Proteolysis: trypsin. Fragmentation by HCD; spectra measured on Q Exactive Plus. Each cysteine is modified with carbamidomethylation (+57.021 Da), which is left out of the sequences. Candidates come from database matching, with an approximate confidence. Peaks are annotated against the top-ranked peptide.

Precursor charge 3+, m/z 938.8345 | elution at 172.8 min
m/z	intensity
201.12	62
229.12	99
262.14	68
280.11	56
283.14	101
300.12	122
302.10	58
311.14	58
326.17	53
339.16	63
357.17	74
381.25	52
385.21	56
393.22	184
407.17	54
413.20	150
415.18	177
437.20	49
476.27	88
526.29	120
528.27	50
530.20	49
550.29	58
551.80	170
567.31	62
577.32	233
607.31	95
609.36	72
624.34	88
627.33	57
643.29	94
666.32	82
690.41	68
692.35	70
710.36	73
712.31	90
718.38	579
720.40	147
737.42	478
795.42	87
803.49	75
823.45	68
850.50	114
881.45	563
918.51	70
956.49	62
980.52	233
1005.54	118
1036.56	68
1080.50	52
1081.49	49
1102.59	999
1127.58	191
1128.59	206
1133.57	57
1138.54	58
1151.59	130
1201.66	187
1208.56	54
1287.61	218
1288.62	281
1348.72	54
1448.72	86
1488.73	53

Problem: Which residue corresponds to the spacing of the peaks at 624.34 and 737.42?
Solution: The spacing comes out at 113.08. That corresponds to leucine or isoleucine (L/I), residue mass 113.08.

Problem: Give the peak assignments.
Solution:
mz,ion
262.14,y2 +DK
476.27,y4 +TI
577.32,y5 +T
803.49,y7 +LI
918.51,y8 +D
1005.54,y9 +S
1102.59,y10 +P
551.80,y10(2+)
1201.66,y11 +V
1348.72,y12 +F
718.38,y13(2+) +S
357.17,b3 +QLD
567.31,b5 +PL
624.34,b6 +G
737.42,b7 +I
850.50,b8 +L
1036.56,b10 +DA
1151.59,b11 +D
881.45,y16-NH3(2+)
339.16,b3-H2O
437.20,b4-NH3
550.29,b5-NH3
607.31,b6-NH3
1133.57,b11-H2O
1448.72,b14-H2O
201.12,internal LD-CO
229.12,internal LD
300.12,internal PSD
302.10,internal DAD
326.17,internal LDP
381.25,internal PLGI
413.20,internal PSDL
415.18,internal LDAD
526.29,internal PSDLI
609.36,internal PLGILD
627.33,internal PSDLIT

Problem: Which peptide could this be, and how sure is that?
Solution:
1. QLDPLGILDADLDSFVPSDLITTIDK (0.90)

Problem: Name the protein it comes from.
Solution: 2-oxoglutarate dehydrogenase-like, mitochondrial (Ogdhl, E9Q7L0), residues 133 to 158.